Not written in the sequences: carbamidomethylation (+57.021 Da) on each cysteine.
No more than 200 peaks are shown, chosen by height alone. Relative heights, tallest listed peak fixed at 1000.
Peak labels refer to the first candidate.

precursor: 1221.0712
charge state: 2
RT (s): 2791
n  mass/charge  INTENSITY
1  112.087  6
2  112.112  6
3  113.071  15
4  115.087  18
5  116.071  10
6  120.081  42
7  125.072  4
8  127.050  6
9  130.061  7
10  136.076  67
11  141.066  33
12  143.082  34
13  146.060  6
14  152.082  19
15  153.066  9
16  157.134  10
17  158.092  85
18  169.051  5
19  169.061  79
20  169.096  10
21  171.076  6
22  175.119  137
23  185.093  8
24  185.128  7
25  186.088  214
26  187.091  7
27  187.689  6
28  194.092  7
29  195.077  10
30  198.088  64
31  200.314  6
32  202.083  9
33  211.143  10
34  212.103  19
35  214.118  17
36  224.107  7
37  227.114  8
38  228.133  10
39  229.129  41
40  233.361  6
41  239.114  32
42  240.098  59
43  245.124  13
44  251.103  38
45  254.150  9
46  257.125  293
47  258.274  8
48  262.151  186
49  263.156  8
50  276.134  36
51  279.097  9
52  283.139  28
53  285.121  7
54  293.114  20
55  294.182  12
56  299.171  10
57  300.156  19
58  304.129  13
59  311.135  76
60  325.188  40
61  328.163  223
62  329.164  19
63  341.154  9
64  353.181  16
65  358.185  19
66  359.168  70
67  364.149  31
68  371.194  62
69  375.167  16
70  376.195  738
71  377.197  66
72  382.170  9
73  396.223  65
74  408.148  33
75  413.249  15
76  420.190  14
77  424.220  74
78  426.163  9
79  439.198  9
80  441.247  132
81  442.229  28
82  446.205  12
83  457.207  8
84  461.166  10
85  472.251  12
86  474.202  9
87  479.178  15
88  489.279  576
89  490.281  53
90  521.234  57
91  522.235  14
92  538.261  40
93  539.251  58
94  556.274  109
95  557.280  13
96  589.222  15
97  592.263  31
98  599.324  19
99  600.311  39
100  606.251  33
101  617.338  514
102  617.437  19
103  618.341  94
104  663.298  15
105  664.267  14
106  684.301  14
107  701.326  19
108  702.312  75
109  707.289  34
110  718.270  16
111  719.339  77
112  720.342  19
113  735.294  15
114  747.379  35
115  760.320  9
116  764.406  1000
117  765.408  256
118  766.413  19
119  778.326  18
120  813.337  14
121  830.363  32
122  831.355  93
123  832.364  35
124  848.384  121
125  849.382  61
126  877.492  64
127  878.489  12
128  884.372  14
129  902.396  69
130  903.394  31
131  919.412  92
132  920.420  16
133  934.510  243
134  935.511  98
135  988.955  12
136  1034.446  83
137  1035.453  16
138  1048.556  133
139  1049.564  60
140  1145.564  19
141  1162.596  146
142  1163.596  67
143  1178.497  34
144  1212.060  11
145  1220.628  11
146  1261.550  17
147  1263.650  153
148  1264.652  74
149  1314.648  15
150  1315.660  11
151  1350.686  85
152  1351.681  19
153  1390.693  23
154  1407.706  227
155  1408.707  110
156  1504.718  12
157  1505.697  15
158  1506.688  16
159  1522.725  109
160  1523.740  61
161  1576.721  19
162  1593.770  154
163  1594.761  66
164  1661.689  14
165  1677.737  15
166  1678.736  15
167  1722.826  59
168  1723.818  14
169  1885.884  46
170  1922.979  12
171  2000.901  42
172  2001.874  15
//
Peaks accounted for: 112.087 immonium R-NH3, 115.087 internal-AA-CO, 120.081 immonium F, 136.076 immonium Y, 143.082 internal-AA, 157.134 internal-AL-CO, 158.092 a2, 169.061 b2-NH3, 175.119 y1, 185.128 internal-AL, 186.088 b2, 187.091 b2+i, 202.083 internal-NS, 214.118 internal-AAA, 228.133 internal-IN, 229.129 a3, 239.114 b3-H2O, 240.098 b3-NH3, 245.124 y2-NH3, 251.103 internal-DY-CO, 257.125 b3, 262.151 y2, 263.156 y2+i, 276.134 internal-FQ, 279.097 internal-DY, 293.114 internal-YE, 300.156 internal-ALD, 311.135 b4-NH3, 328.163 b4, 329.164 b4+i, 358.185 y3-H2O, 359.168 y3-NH3, 364.149 internal-YEA, 371.194 internal-AALD, 376.195 y3, 377.197 y3+i, 413.249 a5, 424.220 b5-NH3, 441.247 b5, 472.251 y4-NH3, 479.178 internal-DYEA, 489.279 y4, 490.281 y4+i, 538.261 b6-H2O, 539.251 b6-NH3, 556.274 b6, 557.280 b6+i, 599.324 y5-H2O, 600.311 y5-NH3, 617.338 y5, 618.341 y5+i, 701.326 b7-H2O, 702.312 b7-NH3, 719.339 b7, 720.342 b7+i, 747.379 y6-NH3, 764.406 y6, 765.408 y6+i, 766.413 y6+2i, 830.363 b8-H2O, 831.355 b8-NH3, 832.364 b8-NH3+i, 848.384 b8, 849.382 b8+i, 877.492 y7, 878.489 y7+i, 902.396 b9-NH3, 903.394 b9-NH3+i, 919.412 b9, 920.420 b9+i, 934.510 y8, 935.511 y8+i, 1034.446 b10, 1035.453 b10+i, 1048.556 y9, 1049.564 y9+i, 1145.564 y10-NH3, 1162.596 y10, 1163.596 y10+i, 1178.497 b12, 1212.060 precursor-H2O²⁺, 1263.650 y11, 1264.652 y11+i, 1350.686 y12, 1351.681 y12+i, 1407.706 y13, 1408.707 y13+i, 1504.718 y14-H2O, 1505.697 y14-NH3, 1506.688 y14-NH3+i, 1522.725 y14, 1523.740 y14+i, 1593.770 y15, 1594.761 y15+i, 1677.737 b17, 1678.736 b17+i, 1885.884 y17, 2000.901 y18
Leading candidate: NAAALDYEADGSTNNGIFQINSR (very strong, 99%)
Modifications: none
Monoisotopic mass: 2440.1255 Da
Precursor mass error: +1.0 ppm
Share of listed intensity explained: 88%
Protein: Sperm acrosome membrane-associated protein 3 (SPACA3, Q8IXA5)
Position in protein: 126-148
Taxon: Homo sapiens
Precursor neutral mass: 2440.128 Da
Residues the ladder does not order: N1-A2

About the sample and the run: Organism of origin: Homo sapiens. The method of fragmentation was HCD.